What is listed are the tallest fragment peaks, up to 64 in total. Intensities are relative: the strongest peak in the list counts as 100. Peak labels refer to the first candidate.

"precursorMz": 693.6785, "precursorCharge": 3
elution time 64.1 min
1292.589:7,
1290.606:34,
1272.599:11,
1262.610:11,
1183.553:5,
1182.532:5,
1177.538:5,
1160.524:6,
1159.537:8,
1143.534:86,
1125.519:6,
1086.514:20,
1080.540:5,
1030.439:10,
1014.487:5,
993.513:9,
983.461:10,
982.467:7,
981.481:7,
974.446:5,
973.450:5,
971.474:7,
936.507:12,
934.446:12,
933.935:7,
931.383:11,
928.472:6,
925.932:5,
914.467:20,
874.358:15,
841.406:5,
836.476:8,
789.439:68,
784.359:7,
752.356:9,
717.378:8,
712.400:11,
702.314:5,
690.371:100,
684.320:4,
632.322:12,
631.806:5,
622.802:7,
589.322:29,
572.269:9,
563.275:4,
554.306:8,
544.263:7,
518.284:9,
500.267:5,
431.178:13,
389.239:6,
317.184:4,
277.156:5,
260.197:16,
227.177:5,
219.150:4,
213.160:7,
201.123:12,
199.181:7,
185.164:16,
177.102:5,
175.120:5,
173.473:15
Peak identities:
y2+: 260.197
y3+: 389.239
y4+: 518.284
y5+: 589.322
y6+: 690.371
y7+: 789.439
y8+: 936.507
y9+: 993.513
y13++: 684.320
y17++: 933.935
y18++: 983.461
b2+: 213.160
b6+: 712.400
b8+: 914.467
b9+: 971.474
b10+: 1086.514
b11+: 1143.534
b11++: 572.269
b12+: 1290.606
y4-H2O+: 500.267
y12-H2O+: 1262.610
y12-H2O++: 631.806
b11-H2O+: 1125.519
b12-H2O+: 1272.599
a2+: 185.164
int VT: 201.123
int IDSD: 431.178
Interpretation: IVDRIDSDGDGFVTAEELK (99%)
Mods: none; Molecular formula: C89H143N23O34; Calculated mass: 2078.0168 Da; Matched intensity: 68%; Backbone bonds with an ion: 13 of 18; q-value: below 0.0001; Precursor neutral mass: 2078.014 Da; Residues whose order the peaks leave open: D3-D6, S7-D8, L18-K19

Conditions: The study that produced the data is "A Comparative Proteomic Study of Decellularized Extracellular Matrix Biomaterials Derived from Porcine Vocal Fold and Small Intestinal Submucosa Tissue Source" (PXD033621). Species: Sus scrofa. Sample conditions: material: vocal fold; treatment: decellularized. Enzyme used for proteolysis: trypsin. The instrument in this experiment was Orbitrap Fusion.